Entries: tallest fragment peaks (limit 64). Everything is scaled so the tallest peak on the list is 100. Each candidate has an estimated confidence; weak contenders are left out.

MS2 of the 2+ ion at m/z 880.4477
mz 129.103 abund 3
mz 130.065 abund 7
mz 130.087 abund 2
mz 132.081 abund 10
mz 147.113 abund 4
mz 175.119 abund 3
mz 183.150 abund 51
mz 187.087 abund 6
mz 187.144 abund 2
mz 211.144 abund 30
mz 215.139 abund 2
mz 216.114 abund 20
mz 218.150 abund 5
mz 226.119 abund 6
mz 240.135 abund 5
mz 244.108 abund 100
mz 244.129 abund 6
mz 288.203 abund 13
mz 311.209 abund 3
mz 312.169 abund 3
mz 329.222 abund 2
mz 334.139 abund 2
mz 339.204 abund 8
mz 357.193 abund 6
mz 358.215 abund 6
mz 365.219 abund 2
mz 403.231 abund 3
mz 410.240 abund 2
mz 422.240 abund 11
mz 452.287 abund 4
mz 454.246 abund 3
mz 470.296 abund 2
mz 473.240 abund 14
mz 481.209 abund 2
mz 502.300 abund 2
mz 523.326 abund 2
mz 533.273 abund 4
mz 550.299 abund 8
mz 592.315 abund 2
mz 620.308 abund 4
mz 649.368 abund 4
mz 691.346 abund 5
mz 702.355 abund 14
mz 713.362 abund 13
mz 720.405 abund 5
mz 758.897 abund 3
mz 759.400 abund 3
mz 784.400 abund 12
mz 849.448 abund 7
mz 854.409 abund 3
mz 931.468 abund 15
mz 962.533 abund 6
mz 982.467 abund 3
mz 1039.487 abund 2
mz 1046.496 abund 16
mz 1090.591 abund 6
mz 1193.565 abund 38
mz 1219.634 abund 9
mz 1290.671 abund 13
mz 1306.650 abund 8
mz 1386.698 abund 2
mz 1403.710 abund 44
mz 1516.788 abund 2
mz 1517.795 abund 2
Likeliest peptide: GWLPIFDFAYQGFAK (99%)
Mods: none | Elemental formula: C89H118N18O20 | Calculated monoisotopic mass: 1758.8770 Da | Bonds covered: 13 of 14 | Source protein: Aminotransferase (GPY51_00350, A0A6L9JIC2)
Peak identities:
mz 129.103 abund 3 y1-H2O
mz 130.065 abund 7 ?
mz 130.087 abund 2 y1-NH3
mz 132.081 abund 10 ?
mz 147.113 abund 4 y1
mz 175.119 abund 3 ?
mz 183.150 abund 51 int(LP-CO)
mz 187.087 abund 6 ?
mz 187.144 abund 2 ?
mz 211.144 abund 30 int(LP)
mz 215.139 abund 2 ?
mz 216.114 abund 20 a2
mz 218.150 abund 5 y2
mz 226.119 abund 6 ?
mz 240.135 abund 5 ?
mz 244.108 abund 100 b2
mz 244.129 abund 6 ?
mz 288.203 abund 13 ?
mz 311.209 abund 3 ?
mz 312.169 abund 3 ?
mz 329.222 abund 2 ?
mz 334.139 abund 2 int(DFA)
mz 339.204 abund 8 ?
mz 357.193 abund 6 b3
mz 358.215 abund 6 int(PIF)
mz 365.219 abund 2 y3
mz 403.231 abund 3 ?
mz 410.240 abund 2 ?
mz 422.240 abund 11 y4
mz 452.287 abund 4 ?
mz 454.246 abund 3 b4
mz 470.296 abund 2 ?
mz 473.240 abund 14 int(PIFD)
mz 481.209 abund 2 int(FDFA)
mz 502.300 abund 2 ?
mz 523.326 abund 2 ?
mz 533.273 abund 4 y5-NH3
mz 550.299 abund 8 y5
mz 592.315 abund 2 ?
mz 620.308 abund 4 int(PIFDF)
mz 649.368 abund 4 ?
mz 691.346 abund 5 int(PIFDFA)
mz 702.355 abund 14 y12++
mz 713.362 abund 13 y6
mz 720.405 abund 5 ?
mz 758.897 abund 3 y13++
mz 759.400 abund 3 y13++ isotope
mz 784.400 abund 12 y7
mz 849.448 abund 7 ?
mz 854.409 abund 3 ?
mz 931.468 abund 15 y8
mz 962.533 abund 6 ?
mz 982.467 abund 3 ?
mz 1039.487 abund 2 ?
mz 1046.496 abund 16 y9
mz 1090.591 abund 6 ?
mz 1193.565 abund 38 y10
mz 1219.634 abund 9 ?
mz 1290.671 abund 13 ?
mz 1306.650 abund 8 y11
mz 1386.698 abund 2 ?
mz 1403.710 abund 44 y12
mz 1516.788 abund 2 y13
mz 1517.795 abund 2 y13 isotope
Probable co-eluting peptide: AATILAEQLEAFVDLR (2+), giving y1 175.119, b3 244.129, y2 288.203, y3 403.231, b5 470.296, y4 502.300, y5 649.368, y6 720.405, y7 849.448, y8 962.533, y9 1090.591, y10 1219.634, y11 1290.671

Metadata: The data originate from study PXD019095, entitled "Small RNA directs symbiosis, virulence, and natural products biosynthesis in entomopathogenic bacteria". The biological material was derived from Photorhabdus laumondii. Protease used: trypsin. Acquired on Q Exactive.